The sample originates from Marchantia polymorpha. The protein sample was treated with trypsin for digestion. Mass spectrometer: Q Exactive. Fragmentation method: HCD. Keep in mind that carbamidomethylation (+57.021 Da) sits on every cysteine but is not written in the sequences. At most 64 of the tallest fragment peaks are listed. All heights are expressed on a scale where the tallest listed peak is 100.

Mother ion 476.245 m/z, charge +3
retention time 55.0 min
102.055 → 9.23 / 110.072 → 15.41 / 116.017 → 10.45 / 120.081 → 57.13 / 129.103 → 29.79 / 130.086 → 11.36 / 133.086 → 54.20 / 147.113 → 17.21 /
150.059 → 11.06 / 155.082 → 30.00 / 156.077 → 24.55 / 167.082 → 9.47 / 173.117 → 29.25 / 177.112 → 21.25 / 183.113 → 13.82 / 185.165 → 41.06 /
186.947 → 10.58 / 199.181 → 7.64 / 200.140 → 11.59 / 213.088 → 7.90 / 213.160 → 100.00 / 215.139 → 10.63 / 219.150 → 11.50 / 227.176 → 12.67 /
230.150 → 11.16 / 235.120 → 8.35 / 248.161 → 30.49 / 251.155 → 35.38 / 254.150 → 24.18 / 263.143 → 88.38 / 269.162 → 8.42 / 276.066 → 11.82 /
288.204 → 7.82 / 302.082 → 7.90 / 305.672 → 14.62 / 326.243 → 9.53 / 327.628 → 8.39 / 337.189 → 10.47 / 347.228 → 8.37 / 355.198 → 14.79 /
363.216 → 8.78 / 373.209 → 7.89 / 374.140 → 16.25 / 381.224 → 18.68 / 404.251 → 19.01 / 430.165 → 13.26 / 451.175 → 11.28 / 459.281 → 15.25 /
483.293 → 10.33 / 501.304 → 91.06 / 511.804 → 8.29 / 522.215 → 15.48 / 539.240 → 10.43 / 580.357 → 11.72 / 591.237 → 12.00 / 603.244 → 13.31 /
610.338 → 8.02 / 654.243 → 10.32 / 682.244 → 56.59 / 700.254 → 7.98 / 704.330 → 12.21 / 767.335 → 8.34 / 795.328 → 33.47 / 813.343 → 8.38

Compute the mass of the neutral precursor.
First m/z − 1.00728, then × 3: 1425.713 Da.

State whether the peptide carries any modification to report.
No, none to report.

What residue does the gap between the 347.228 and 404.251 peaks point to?
The separation is 57.023, consistent with glycine (G) at residue mass 57.021.

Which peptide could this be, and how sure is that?
EMAHACLLPGVTK (prob. 99%)

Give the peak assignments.
102.055: a1
110.072: H immonium
129.103: y1-H2O
130.086: y1-NH3
147.113: y1
230.150: y2-H2O
248.161: y2
251.155: y5²⁺
254.150: int. PGV
347.228: y3
355.198: int. PGVT
404.251: y4
451.175: b4-H2O
483.293: y5-H2O
501.304: y5
522.215: b5-H2O
682.244: b6-H2O
700.254: b6
795.328: b7-H2O
813.343: b7

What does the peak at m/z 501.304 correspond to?
The peak at m/z 501.304 is y5: the last 5 residues (PGVTK), charge 1+.

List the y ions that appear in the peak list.
y1, y2, y3, y4 and y5.

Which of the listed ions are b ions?
b6 and b7.

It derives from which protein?
Small ribosomal subunit protein uS14c (rps14, P06370), residues 85 to 97.